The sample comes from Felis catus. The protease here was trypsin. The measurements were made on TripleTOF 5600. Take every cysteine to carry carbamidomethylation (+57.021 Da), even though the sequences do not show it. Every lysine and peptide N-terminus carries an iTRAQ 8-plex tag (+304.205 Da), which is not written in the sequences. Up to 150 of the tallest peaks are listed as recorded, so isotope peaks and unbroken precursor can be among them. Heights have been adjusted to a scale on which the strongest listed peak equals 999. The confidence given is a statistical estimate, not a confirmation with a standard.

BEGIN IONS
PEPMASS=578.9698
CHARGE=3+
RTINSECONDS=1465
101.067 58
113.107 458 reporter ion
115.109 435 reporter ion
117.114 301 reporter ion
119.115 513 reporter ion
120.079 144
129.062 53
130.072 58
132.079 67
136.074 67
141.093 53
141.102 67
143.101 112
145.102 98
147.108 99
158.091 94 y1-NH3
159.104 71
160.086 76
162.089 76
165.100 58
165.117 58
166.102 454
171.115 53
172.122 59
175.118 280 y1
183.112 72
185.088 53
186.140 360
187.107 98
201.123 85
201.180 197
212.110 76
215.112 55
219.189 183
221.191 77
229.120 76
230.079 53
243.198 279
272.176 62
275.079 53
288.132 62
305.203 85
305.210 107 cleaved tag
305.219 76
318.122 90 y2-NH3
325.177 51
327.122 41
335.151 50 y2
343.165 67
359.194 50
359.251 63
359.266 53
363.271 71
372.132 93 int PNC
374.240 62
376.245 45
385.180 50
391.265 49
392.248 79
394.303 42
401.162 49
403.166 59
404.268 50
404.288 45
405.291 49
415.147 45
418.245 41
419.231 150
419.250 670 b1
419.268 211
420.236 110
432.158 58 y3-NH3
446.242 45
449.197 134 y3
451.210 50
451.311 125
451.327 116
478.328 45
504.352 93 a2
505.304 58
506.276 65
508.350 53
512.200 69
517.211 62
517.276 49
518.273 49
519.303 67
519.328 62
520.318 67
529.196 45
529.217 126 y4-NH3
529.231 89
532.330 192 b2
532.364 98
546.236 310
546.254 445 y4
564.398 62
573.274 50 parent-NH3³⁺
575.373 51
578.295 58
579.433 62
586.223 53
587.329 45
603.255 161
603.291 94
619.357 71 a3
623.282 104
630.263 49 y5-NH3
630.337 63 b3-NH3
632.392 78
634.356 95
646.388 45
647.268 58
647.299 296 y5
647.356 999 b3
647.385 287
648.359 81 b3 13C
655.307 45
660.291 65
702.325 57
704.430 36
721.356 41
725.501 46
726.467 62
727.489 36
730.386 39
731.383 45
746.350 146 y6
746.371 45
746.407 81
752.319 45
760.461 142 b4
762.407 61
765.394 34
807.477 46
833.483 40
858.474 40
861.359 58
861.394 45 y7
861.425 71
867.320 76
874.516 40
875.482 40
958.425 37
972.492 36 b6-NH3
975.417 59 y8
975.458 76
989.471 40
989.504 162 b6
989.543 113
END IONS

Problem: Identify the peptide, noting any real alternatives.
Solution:
1) NIDINDVTPNCR (90%)